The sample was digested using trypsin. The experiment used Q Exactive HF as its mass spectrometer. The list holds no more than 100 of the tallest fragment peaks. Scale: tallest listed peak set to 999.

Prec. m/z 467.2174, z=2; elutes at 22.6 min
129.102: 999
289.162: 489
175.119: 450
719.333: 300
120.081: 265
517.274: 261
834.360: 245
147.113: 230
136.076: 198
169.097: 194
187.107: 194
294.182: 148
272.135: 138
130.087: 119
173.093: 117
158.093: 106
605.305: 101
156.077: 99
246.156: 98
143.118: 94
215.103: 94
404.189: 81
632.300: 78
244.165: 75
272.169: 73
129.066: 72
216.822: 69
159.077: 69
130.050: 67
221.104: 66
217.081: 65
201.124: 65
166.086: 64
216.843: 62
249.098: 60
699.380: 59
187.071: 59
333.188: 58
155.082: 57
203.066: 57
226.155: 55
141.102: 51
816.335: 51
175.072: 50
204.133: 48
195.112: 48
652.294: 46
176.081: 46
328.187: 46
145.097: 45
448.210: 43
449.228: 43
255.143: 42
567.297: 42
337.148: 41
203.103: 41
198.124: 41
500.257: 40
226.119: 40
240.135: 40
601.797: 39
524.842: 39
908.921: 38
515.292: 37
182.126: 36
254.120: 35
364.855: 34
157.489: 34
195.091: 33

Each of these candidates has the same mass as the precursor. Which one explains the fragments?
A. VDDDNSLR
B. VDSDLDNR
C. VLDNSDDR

Option B.

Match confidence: very strong, 99%
Assigned peaks: 175.119 = y1; 289.162 = y2; 404.189 = y3; 517.274 = y4; 632.300 = y5; 719.333 = y6; 834.360 = y7; 215.103 = b2; 158.093 = y1-17; 272.135 = y2-17; 187.107 = a2